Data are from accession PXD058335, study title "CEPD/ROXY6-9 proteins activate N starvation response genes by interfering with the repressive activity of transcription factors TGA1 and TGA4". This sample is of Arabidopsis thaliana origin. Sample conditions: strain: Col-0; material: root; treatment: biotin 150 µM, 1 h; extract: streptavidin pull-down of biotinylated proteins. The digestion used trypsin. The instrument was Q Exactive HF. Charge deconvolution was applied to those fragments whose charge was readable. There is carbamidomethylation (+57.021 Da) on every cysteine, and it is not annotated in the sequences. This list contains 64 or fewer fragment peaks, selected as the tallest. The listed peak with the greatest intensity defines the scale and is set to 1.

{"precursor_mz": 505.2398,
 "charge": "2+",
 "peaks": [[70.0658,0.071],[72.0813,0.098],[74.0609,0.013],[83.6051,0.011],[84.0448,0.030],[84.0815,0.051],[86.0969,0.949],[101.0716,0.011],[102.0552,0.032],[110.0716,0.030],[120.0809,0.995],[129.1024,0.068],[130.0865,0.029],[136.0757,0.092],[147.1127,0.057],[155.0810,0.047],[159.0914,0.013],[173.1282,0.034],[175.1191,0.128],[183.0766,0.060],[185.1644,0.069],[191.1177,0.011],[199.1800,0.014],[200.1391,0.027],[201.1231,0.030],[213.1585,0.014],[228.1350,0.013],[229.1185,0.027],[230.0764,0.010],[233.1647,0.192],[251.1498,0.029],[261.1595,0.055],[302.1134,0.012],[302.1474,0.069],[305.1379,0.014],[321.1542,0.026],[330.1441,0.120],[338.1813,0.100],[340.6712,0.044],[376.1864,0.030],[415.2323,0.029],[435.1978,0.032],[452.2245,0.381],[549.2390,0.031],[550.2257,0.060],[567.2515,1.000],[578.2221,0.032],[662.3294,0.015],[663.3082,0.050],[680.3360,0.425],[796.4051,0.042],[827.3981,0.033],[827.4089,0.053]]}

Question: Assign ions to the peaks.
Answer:
175.1191  y(1) +R
338.1813  y(2) +Y
452.2245  y(3) +N
567.2515  y(4) +D
680.3360  y(5) +L
340.6712  y(5)^2
827.4089  y(6) +F
183.0766  b(2) +[-17.0265]-QA
330.1441  b(3) +F
321.1542  y(2)-17
435.1978  y(3)-17
549.2390  y(4)-18
550.2257  y(4)-17
662.3294  y(5)-18
663.3082  y(5)-17
84.0448  a(1)
155.0810  a(2)
302.1474  a(3)
201.1231  int LD-28
229.1185  int LD
230.0764  int DN
233.1647  int FL-28
261.1595  int FL
376.1864  int FLD
86.0969  imm(L/I)
101.0716  imm(Q)
120.0809  imm(F)
136.0757  imm(Y)

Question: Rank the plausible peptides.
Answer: [-17.0265]-QAFLDNYR
How sure: 99%

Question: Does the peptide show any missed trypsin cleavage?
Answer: No site was missed.

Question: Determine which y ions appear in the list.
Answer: y1, y2, y3, y4, y5 and y6.